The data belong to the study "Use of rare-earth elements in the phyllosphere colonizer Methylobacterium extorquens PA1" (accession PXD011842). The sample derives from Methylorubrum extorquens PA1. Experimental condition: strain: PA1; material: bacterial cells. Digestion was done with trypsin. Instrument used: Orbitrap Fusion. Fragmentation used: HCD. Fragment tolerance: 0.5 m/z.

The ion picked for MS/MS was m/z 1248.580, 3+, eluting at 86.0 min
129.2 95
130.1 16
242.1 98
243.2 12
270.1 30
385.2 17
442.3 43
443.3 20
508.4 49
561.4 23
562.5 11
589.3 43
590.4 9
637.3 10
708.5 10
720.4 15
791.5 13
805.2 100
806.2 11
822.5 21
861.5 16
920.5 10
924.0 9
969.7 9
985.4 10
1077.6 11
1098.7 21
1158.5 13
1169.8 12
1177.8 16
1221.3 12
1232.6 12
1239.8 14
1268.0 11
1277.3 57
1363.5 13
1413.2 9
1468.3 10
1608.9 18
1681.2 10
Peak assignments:
- y4, 508.4
- y5, 637.3
- y6, 708.5
- y7, 822.5
- y10, 1169.8
- y14, 1608.9
- y14++, 805.2
- y15++, 861.5
- y23++, 1177.8
- y28++, 1413.2
- y29+++, 985.4
- b2, 270.1
- b3, 385.2
- b4, 442.3
- b5, 589.3
- b6, 720.4
- b7, 791.5
- b10, 1077.6
- y29-H2O++, 1468.3
- a1, 129.2
- a2, 242.1
- a5, 561.4
- y8 or y17++, 969.7
- y21++ or y9, 1098.7
- b5 isotope, 590.4
Shortlist:
1. (+57.02)-VIDGFMAQTGDPTGTGSGGSELPDLNAEFNAEPHVR | 75%
Precursor neutral mass: 3742.718 Da